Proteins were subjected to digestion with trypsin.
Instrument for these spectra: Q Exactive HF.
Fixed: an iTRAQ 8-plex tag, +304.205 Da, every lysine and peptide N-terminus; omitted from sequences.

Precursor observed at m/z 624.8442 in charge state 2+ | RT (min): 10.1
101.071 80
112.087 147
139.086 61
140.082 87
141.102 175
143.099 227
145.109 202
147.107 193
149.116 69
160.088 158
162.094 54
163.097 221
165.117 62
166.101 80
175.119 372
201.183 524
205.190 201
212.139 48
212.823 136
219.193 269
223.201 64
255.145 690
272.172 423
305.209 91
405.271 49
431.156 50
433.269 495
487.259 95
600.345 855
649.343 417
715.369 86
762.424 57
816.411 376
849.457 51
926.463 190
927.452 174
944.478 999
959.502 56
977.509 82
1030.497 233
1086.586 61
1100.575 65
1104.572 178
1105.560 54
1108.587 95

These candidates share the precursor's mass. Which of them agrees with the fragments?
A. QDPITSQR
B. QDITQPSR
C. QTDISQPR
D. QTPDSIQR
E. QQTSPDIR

Best fit: C
The matched b and y ions number 3 for A, 5 for B, 11 for C, 4 for D and 3 for E.

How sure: 99%
Peak annotations: Imm-Q (101.071); Imm-R-NH3 (112.087); y1+ (175.119); y2-NH3+ (255.145); y2+ (272.172); tag ion (305.209); a1+ (405.271); b1+ (433.269); y4+ (487.259); y5+ (600.345); b3+ (649.343); y6+ (715.369); b4+ (762.424); y7+ (816.411); b5+ (849.457); b6-H2O+ (959.502); b6+ (977.509)